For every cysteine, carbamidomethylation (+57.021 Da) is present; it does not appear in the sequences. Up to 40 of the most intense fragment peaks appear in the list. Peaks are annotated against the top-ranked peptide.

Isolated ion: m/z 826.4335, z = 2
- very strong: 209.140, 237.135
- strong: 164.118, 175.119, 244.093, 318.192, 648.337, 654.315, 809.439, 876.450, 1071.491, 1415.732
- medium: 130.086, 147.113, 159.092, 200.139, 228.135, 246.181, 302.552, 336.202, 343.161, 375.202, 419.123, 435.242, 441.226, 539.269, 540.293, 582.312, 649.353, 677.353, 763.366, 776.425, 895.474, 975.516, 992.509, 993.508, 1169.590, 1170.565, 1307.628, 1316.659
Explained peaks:
- y1-NH3, 130.09
- y1, 147.11
- a2, 209.14
- b2, 237.14
- y2, 246.18
- b3-H2O, 318.19
- b3, 336.20
- internal DGMD, 419.12
- internal VFGH, 441.23
- b5, 540.29
- y6, 648.34
- a6, 649.35
- b12++, 654.32
- b6, 677.35
- y7, 763.37
- b7, 776.43
- y8, 876.45
- y9, 975.52
- y11, 1169.59
- b12, 1307.63
- y12, 1316.66
- y13, 1415.73
Potential peptides:
  HVVFGHVIDGMDVVK: 99%
PTMs: none; Monoisotopic mass: 1650.8552 Da; Precursor error: -1.7 ppm; Share of listed intensity explained: 66%; Backbone bonds with an ion: 11 of 14; Source protein: Peptidyl-prolyl cis-trans isomerase (KK1_010980, A0A151TXG5); Position in protein: 196-210; Organism: Cajanus cajan; Neutral mass: 1650.852 Da

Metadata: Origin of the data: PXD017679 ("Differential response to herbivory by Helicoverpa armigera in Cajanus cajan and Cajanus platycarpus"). organism=Cajanus cajan. The protease used was trypsin. Spectrometer: Q Exactive HF.